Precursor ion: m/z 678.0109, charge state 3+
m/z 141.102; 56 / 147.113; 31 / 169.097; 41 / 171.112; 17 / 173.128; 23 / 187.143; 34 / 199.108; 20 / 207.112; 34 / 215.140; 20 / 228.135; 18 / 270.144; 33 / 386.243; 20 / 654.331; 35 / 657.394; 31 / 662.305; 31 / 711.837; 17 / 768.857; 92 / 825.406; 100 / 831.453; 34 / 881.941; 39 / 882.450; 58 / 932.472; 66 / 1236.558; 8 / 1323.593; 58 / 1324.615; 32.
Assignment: APTLLNVSYDVMRDFYK
P(correct): 0.99
Calculated monoisotopic mass: 2031.0135 Da | Precursor error: -1.3 ppm | Matched intensity: 82% | Bonds covered: 9 of 16 | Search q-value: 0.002 | Order not fixed by the main ion series: Y9-Y16
Annotated peaks:
825.406 → y13(2+)
768.857 → y12(2+)
932.472 → y15(2+)
1323.593 → y10
882.450 → y14(2+) isotope
141.102 → a2
169.097 → b2
881.941 → y14(2+)
654.331 → y16(3+)
187.143 → int. TL-CO
270.144 → b3
147.113 → y1
662.305 → y10(2+)
215.140 → int. TL
199.108 → int. PT
228.135 → int. LN
711.837 → y11(2+)
171.112 → int. PT-CO
1236.558 → y9

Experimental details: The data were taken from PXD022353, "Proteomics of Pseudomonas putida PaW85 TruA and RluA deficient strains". This sample is of Pseudomonas putida KT2440 origin. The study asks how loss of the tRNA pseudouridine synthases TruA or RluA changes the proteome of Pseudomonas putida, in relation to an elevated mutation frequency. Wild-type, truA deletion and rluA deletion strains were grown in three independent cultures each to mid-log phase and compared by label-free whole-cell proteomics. Sample conditions: strain: PaW85 (KT2440 isogenic); material: whole cells; genotype: wild type; medium: M9 glucose + casamino acids; time: mid-log phase. The protein sample was treated with trypsin for digestion. Data acquired on LTQ Orbitrap XL.